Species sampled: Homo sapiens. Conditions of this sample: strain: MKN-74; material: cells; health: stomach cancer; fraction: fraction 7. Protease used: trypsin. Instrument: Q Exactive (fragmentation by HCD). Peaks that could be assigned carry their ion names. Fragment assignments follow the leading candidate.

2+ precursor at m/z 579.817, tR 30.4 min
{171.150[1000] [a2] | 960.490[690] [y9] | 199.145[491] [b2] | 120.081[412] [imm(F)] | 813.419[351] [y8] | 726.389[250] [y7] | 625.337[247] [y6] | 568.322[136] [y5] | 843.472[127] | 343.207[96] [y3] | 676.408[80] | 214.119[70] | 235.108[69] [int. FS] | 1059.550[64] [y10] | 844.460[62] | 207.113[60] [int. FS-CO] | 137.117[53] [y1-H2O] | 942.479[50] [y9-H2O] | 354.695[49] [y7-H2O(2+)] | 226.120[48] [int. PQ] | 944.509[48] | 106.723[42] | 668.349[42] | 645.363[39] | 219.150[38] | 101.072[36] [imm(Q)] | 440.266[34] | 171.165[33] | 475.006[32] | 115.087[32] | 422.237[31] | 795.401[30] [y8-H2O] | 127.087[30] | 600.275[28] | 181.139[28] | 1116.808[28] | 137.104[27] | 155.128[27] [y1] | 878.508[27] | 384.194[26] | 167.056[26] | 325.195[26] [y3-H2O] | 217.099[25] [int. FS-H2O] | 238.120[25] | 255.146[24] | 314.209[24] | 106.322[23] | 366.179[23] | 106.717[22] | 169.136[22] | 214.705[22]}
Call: VVFSTGPQSTK[Label:13C(6)15N(2)] (0.99)
Intensity explained: 79%; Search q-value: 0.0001; Source protein: Protein arginine N-methyltransferase 3 (PRMT3, O60678); Protein positions: 467-477; Protein's organism: Homo sapiens; Observed mass: 1157.619 Da